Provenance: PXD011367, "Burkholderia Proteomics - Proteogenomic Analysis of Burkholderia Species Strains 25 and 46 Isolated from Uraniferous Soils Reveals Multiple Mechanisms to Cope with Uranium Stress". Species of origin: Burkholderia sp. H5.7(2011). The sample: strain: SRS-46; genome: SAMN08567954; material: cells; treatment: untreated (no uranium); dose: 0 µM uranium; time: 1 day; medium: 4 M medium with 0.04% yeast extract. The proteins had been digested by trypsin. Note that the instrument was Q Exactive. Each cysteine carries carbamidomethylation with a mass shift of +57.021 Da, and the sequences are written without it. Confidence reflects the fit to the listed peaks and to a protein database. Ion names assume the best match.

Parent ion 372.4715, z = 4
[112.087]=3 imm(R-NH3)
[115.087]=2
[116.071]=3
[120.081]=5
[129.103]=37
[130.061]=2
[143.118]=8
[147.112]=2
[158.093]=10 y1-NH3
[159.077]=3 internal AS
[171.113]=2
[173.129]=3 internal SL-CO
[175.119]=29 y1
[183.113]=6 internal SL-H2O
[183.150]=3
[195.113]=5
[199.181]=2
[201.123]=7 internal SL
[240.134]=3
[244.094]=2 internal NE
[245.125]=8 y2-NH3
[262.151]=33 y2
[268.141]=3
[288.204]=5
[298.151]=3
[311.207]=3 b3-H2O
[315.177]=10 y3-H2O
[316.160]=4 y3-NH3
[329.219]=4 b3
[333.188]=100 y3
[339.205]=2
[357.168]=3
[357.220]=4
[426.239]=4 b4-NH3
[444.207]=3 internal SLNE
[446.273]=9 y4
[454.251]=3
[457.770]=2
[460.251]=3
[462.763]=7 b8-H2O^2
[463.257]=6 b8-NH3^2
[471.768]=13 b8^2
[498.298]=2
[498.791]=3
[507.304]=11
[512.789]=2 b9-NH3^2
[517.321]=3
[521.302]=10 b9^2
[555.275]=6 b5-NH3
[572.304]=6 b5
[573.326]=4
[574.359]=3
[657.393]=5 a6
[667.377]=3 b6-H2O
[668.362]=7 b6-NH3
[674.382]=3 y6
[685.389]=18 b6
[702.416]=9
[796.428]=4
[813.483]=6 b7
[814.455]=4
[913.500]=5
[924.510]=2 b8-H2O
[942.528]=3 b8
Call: KSLNEIKEVLASR (firm)
Modified residues: none | Elemental formula: C64H115N19O21 | Calculated monoisotopic mass: 1485.8515 Da | Bond coverage: 9 of 12 | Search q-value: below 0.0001 | Measured neutral mass: 1485.857 Da | Residues whose order the peaks leave open: K1-L3, N4-E5